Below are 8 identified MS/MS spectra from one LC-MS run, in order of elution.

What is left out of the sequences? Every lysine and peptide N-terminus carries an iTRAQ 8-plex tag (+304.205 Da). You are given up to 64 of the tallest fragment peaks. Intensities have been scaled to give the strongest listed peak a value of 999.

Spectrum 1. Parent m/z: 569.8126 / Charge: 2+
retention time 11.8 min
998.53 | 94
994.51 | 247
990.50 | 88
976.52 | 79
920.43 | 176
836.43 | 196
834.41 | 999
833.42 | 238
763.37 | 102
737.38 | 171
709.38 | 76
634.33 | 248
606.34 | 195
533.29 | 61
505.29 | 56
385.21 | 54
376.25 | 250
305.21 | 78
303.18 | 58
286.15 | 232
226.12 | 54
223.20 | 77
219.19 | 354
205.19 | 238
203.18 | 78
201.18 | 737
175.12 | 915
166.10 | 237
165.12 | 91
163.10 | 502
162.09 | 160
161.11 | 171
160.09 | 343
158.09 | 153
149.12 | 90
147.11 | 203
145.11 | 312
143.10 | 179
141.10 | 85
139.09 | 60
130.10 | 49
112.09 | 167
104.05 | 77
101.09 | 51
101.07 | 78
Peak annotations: 175.12 -> y1, 303.18 -> y2, 533.29 -> y4, 634.33 -> y5, 763.37 -> y6, 376.25 -> b1, 505.29 -> b2, 606.34 -> b3, 737.38 -> b4, 158.09 -> y1-NH3, 286.15 -> y2-NH3, 385.21 -> y3-NH3, 709.38 -> a4, 101.07 -> Q immonium, 104.05 -> M immonium, 112.09 -> R-NH3 immonium, 305.21 -> intact tag
Candidates: {"AETMVQR": "99%"}
Taxon: Acanthochromis polyacanthus
Residues whose order the peaks leave open: none

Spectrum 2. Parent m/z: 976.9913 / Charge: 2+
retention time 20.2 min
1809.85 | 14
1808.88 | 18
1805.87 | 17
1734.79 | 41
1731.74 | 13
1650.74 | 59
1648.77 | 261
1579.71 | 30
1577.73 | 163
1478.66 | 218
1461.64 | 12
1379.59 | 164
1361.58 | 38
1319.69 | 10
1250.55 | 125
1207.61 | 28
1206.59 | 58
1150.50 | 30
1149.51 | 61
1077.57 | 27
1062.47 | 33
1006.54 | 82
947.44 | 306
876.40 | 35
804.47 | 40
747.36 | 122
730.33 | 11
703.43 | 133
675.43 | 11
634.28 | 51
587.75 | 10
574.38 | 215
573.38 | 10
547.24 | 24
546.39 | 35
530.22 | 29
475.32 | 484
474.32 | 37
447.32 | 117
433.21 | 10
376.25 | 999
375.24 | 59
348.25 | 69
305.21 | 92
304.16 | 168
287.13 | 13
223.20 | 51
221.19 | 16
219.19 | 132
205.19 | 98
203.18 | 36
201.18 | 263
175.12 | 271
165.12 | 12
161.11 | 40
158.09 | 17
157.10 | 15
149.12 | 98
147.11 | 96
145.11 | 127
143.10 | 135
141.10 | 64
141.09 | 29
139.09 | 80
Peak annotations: 175.12 -> y1, 304.16 -> y2, 433.21 -> y3, 547.24 -> y4, 634.28 -> y5, 747.36 -> y6, 876.40 -> y7, 947.44 -> y8, 1062.47 -> y9, 1149.51 -> y10, 1250.55 -> y11, 1379.59 -> y12, 1478.66 -> y13, 1577.73 -> y14, 376.25 -> b1, 475.32 -> b2, 574.38 -> b3, 703.43 -> b4, 804.47 -> b5, 1006.54 -> b7, 1077.57 -> b8, 1206.59 -> b9, 1319.69 -> b10, 158.09 -> y1-NH3, 287.13 -> y2-NH3, 530.22 -> y4-NH3, 730.33 -> y6-NH3, 1361.58 -> y12-H2O, 1461.64 -> y13-NH3, 348.25 -> a1, 447.32 -> a2, 546.39 -> a3, 305.21 -> intact tag
Candidates: {"AVVETSDAELSNEER": "99%"}
Taxon: Acanthochromis polyacanthus
Residues whose order the peaks leave open: none

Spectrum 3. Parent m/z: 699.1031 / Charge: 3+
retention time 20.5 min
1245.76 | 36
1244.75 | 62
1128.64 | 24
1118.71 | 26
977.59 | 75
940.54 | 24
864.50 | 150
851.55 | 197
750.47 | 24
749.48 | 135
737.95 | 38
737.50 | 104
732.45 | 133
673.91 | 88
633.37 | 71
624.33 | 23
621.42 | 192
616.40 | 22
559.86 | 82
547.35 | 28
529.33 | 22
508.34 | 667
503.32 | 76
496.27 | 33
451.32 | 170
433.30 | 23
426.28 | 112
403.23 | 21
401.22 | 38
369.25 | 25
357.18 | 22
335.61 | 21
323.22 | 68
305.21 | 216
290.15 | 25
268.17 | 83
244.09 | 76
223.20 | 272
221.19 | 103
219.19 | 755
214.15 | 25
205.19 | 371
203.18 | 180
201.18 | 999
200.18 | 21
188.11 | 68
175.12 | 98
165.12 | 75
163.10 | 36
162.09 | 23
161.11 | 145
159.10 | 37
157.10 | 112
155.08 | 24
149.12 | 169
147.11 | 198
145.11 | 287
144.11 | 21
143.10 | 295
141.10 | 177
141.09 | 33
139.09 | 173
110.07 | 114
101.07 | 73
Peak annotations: 451.32 -> y1, 508.34 -> y2, 621.42 -> y3, 749.48 -> y4, 864.50 -> y5, 977.59 -> y6, 1244.75 -> y9, 737.50 -> b1, 369.25 -> b1^2, 851.55 -> b2, 426.28 -> b2^2, 503.32 -> b4^2, 1118.71 -> b5, 559.86 -> b5^2, 616.40 -> b6^2, 673.91 -> b7^2, 737.95 -> b8^2, 732.45 -> y4-NH3, 268.17 -> internal-PGL, 357.18 -> internal-LDQ, 496.27 -> internal-PGLLD, 101.07 -> Q immonium, 305.21 -> intact tag
Candidates: {"KNPGLLDQIGK": "99%"}
Taxon: Acanthochromis polyacanthus
Residues whose order the peaks leave open: P3-G4

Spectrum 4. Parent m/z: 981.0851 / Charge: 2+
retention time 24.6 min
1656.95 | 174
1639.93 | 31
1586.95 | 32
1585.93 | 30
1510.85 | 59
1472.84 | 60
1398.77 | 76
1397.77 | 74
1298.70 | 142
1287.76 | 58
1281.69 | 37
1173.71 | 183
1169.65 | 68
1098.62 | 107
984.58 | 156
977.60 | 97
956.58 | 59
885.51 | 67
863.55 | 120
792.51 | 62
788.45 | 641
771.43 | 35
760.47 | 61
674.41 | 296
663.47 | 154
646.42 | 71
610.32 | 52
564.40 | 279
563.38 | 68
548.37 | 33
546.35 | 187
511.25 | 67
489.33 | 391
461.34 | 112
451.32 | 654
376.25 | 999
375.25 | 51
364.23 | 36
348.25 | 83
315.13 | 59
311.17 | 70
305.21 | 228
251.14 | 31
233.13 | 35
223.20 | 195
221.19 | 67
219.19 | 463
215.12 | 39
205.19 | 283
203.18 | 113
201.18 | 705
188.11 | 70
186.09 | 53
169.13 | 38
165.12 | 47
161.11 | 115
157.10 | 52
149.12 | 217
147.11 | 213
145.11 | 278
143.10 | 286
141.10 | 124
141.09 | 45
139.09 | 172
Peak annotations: 451.32 -> y1, 564.40 -> y2, 663.47 -> y3, 792.51 -> y4, 863.55 -> y5, 977.60 -> y6, 1173.71 -> y8, 1287.76 -> y9, 1472.84 -> y11, 1585.93 -> y12, 376.25 -> b1, 489.33 -> b2, 546.35 -> b3, 674.41 -> b4, 788.45 -> b5, 885.51 -> b6, 984.58 -> b7, 1098.62 -> b8, 1169.65 -> b9, 1298.70 -> b10, 1397.77 -> b11, 1510.85 -> b12, 1398.77 -> y10-NH3, 771.43 -> b5-NH3, 1281.69 -> b10-NH3, 348.25 -> a1, 461.34 -> a2, 646.42 -> a4, 956.58 -> a7, 186.09 -> internal-GQ, 311.17 -> internal-NPV, 315.13 -> internal-NAE, 511.25 -> internal-PVNAE, 610.32 -> internal-PVNAEV, 305.21 -> intact tag, 1586.95 -> y12+i
Candidates: {"ALGQNPVNAEVLK": "99%"}
Residues whose order the peaks leave open: none

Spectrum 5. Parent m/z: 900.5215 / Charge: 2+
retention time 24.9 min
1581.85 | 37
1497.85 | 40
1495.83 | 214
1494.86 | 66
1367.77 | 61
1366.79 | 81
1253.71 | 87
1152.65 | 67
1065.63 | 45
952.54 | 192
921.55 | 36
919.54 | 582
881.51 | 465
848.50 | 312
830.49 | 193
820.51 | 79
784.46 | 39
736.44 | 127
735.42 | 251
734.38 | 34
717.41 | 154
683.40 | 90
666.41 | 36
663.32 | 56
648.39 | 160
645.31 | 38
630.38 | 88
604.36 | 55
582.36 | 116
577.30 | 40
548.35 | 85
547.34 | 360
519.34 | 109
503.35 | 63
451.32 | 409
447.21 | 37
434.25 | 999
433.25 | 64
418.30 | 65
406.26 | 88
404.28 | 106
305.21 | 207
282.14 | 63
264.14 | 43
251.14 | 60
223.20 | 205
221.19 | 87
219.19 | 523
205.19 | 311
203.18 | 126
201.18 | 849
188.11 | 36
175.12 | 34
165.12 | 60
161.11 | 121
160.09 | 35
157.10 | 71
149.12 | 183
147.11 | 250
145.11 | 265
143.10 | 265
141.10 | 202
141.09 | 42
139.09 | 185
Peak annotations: 451.32 -> y1, 582.36 -> y2, 683.40 -> y3, 784.46 -> y4, 881.51 -> y5, 952.54 -> y6, 1065.63 -> y7, 1152.65 -> y8, 1253.71 -> y9, 1366.79 -> y10, 434.25 -> b1, 547.34 -> b2, 648.39 -> b3, 735.42 -> b4, 848.50 -> b5, 919.54 -> b6, 630.38 -> b3-H2O, 717.41 -> b4-H2O, 830.49 -> b5-H2O, 406.26 -> a1, 519.34 -> a2, 820.51 -> a5, 305.21 -> intact tag
Candidates: {"EITSLAPTTMK": "99%"}
Taxon: Acanthochromis polyacanthus
Residues whose order the peaks leave open: none

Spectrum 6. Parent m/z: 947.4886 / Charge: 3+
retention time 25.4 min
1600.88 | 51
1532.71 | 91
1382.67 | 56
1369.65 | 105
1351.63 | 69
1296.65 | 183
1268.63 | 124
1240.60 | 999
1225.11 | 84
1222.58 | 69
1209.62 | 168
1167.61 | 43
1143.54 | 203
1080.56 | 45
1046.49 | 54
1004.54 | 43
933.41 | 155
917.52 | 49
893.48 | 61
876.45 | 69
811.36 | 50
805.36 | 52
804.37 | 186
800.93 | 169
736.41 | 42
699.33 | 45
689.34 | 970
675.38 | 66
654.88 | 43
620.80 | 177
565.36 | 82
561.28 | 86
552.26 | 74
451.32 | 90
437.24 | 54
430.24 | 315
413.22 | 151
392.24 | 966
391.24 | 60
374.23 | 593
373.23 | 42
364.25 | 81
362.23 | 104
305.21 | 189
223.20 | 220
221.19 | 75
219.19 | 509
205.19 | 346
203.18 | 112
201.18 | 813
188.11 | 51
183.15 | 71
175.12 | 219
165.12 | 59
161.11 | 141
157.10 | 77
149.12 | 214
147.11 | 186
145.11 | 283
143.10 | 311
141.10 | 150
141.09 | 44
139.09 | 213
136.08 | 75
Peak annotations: 175.12 -> y1, 430.24 -> y4, 561.28 -> y5, 689.34 -> y7, 804.37 -> y8, 933.41 -> y9, 1046.49 -> y10, 1143.54 -> y11, 1240.60 -> y12, 620.80 -> y12^2, 1369.65 -> y13, 1532.71 -> y14, 1225.11 -> y19^2, 392.24 -> b1, 675.38 -> b3, 876.45 -> b5, 654.88 -> b6^2, 736.41 -> b7^2, 1600.88 -> b8, 800.93 -> b8^2, 413.22 -> y4-NH3, 1222.58 -> y12-H2O, 1351.63 -> y13-H2O, 364.25 -> a1, 437.24 -> internal-EPPI, 552.26 -> internal-PPIED, 917.52 -> internal-PWSNK, 136.08 -> Y immonium
Candidates: {"SPWSNKYEPPIEDGAMPSAR": "99%"}
Residues whose order the peaks leave open: P2-W3, S4-N5, G14-A15, P17-A19

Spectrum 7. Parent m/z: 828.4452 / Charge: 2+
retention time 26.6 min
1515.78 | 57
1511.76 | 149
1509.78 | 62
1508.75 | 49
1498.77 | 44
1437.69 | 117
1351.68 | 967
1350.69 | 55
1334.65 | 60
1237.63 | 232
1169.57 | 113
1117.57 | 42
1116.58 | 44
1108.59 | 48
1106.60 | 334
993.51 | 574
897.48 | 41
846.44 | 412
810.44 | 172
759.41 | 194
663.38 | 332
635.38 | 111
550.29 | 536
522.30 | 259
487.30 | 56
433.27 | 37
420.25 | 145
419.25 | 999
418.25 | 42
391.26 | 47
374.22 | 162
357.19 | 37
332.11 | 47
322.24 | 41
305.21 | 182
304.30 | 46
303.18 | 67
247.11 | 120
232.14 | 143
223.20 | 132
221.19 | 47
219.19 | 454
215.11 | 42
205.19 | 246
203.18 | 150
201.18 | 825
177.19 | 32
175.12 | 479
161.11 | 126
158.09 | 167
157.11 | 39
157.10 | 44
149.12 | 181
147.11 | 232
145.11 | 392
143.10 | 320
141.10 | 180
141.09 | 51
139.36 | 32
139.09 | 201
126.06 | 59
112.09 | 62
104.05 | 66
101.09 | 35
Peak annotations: 175.12 -> y1, 232.14 -> y2, 303.18 -> y3, 374.22 -> y4, 487.30 -> y5, 759.41 -> y8, 846.44 -> y9, 993.51 -> y10, 1106.60 -> y11, 1237.63 -> y12, 419.25 -> b1, 550.29 -> b2, 663.38 -> b3, 810.44 -> b4, 897.48 -> b5, 1169.57 -> b8, 157.11 -> y1-H2O, 158.09 -> y1-NH3, 215.11 -> y2-NH3, 357.19 -> y4-NH3, 391.26 -> a1, 522.30 -> a2, 635.38 -> a3, 104.05 -> M immonium, 112.09 -> R-NH3 immonium
Candidates: {"NMLFSGTNIAAGR": "99%"}
Residues whose order the peaks leave open: G6-N8

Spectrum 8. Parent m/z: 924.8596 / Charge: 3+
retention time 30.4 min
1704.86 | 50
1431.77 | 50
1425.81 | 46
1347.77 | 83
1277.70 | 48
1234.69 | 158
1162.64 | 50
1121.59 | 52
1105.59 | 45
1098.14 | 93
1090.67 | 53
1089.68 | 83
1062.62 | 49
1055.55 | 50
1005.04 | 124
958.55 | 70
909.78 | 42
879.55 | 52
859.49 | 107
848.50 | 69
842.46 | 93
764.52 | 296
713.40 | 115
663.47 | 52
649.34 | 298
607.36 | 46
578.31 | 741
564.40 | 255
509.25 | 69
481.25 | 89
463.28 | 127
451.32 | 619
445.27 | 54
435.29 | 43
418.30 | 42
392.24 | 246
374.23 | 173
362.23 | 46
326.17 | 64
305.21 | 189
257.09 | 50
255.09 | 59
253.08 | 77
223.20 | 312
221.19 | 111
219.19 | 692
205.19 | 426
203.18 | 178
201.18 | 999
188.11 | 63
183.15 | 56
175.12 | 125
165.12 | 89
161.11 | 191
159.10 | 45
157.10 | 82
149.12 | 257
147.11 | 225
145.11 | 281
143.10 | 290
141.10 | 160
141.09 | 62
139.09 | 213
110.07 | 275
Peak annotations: 451.32 -> y1, 564.40 -> y2, 663.47 -> y3, 764.52 -> y4, 879.55 -> y5, 1089.68 -> y7, 1347.77 -> y10, 1062.62 -> y17^2, 1098.14 -> y18^2, 392.24 -> b1, 463.28 -> b2, 578.31 -> b3, 649.34 -> b4, 859.49 -> b6, 958.55 -> b7, 607.36 -> b9^2, 1425.81 -> b11, 713.40 -> b11^2, 842.46 -> b14^2, 1005.04 -> b17^2, 1055.55 -> b18^2, 445.27 -> b2-H2O, 435.29 -> a2, 326.17 -> internal-PLD, 305.21 -> intact tag
Candidates: {"SADAPLVVRPDSGNPLDTVLK": "99%"}
Taxon: Acanthochromis polyacanthus
Residues whose order the peaks leave open: P5-L6, V8-R9, P10-D11, S12-N14, P15-L16

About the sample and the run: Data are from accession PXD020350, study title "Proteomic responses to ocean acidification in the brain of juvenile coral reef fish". Biological source: Acanthochromis polyacanthus. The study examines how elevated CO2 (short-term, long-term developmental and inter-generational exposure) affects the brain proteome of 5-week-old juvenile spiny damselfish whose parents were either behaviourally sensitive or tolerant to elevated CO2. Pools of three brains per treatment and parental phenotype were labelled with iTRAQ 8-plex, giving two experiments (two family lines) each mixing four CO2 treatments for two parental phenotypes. Sample details: material: whole brain; time: juvenile, 5 weeks old; extract: protein, tryptic peptides, SCX fractionated; mixed channels: control and elevated CO2 (short-term, long-term, inter-generational) for sensitive and tolerant parental phenotypes. Protein digestion was performed with trypsin. Measured on Q Exactive HF.